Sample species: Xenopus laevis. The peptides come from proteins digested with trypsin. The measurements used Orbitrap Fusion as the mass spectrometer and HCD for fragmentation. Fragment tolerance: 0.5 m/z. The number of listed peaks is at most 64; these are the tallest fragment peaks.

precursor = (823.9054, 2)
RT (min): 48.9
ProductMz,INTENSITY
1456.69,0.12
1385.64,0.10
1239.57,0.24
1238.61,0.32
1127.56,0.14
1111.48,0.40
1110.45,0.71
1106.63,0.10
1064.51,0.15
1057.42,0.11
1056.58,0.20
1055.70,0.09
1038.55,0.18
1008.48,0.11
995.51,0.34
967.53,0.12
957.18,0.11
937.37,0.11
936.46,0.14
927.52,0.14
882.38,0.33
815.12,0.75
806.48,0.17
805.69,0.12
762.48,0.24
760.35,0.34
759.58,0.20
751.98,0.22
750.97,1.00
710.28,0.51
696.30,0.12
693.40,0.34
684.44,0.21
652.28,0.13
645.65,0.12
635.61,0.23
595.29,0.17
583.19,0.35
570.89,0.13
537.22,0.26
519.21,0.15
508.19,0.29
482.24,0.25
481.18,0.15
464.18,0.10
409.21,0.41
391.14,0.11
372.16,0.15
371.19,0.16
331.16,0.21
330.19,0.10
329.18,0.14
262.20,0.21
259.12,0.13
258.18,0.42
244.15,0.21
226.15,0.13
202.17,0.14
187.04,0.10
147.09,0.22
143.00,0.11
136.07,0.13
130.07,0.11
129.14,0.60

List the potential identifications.
(+42.01)-GDRPDLGEIDKFDK
Estimated probability: 99%
Next best: none in contention

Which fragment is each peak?
147.09 y1+
262.20 y2+
409.21 y3+
537.22 y4+
652.28 y5+
1064.51 y9+
371.19 b3+
583.19 b5+
696.30 b6+
882.38 b8+
995.51 b9+
1110.45 b10+
1238.61 b11+
1385.64 b12+
693.40 b12++
750.97 b13++
129.14 y1-H2O+
244.15 y2-H2O+
391.14 y3-H2O+
519.21 y4-H2O+
187.04 a2+
815.12 prec-H2O++
1111.48 b10+ isotope
1239.57 b11+ isotope

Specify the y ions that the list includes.
y1, y2, y3, y4, y5 and y9.

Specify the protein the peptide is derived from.
Uncharacterized protein (XELAEV_18006146mg, A0A974E0K3), residues 2 to 15 (shared; other genes: 2).

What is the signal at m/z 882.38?
m/z 882.38 is labelled b8+, which refers to the first 8 residues (GDRPDLGE), charge 1+.

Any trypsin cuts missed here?
The sequence shows 1: after K11.